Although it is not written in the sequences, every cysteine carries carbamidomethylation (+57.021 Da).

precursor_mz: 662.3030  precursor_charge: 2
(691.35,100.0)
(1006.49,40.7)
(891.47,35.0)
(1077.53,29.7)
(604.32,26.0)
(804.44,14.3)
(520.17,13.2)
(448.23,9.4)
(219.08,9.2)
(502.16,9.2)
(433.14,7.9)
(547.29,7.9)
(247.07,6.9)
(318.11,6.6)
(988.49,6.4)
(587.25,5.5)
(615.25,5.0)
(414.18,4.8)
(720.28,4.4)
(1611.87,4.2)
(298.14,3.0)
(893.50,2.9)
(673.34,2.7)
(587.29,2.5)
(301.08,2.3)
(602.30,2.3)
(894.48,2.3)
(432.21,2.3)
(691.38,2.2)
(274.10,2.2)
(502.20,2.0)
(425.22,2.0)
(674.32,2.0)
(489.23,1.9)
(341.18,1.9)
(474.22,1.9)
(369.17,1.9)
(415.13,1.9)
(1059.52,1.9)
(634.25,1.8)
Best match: DMADSISGVWSR
Estimated probability: 0.99
Chemical formula: C55H86N16O20S | Calculated mass: 1322.5925 Da | Precursor error: -0.8 ppm | Bond coverage: 8 of 11 | Source protein: Mitochondrial import inner membrane translocase subunit tim44 (tim44, O60084) | Observed mass: 1322.591 Da | Stretches of unproven order: D1-M2, W10-R12
Explained peaks: 219.08 is a2 | 247.07 is b2 | 318.11 is b3 | 415.13 is b4-H2O | 433.14 is b4 | 448.23 is y3 | 502.16 is b5-H2O | 520.17 is b5 | 547.29 is y4 | 587.29 is y5-NH3 | 604.32 is y5 | 615.25 is b6-H2O | 673.34 is y6-H2O | 674.32 is y6-NH3 | 691.35 is y6 | 720.28 is b7 | 804.44 is y7 | 891.47 is y8 | 988.49 is y9-H2O | 1006.49 is y9 | 1059.52 is y10-H2O | 1077.53 is y10

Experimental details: Sample species: Schizosaccharomyces pombe 927. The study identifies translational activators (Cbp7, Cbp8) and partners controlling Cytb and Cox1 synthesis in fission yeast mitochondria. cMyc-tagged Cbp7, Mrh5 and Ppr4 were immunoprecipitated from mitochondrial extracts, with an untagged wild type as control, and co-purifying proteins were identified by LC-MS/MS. Anti-cMyc immunoprecipitation from mitochondria (Mg2+), short SDS-PAGE migration, Coomassie staining, in-gel trypsin digestion; nanoElute C18 Aurora column 100 min gradient, timsTOF Pro PASEF DDA, m/z 100-1700. Experimental condition: material: mitochondria; extract: anti-cMyc immunoprecipitate. Digestion of the proteins employed trypsin. Recorded on timsTOF Pro.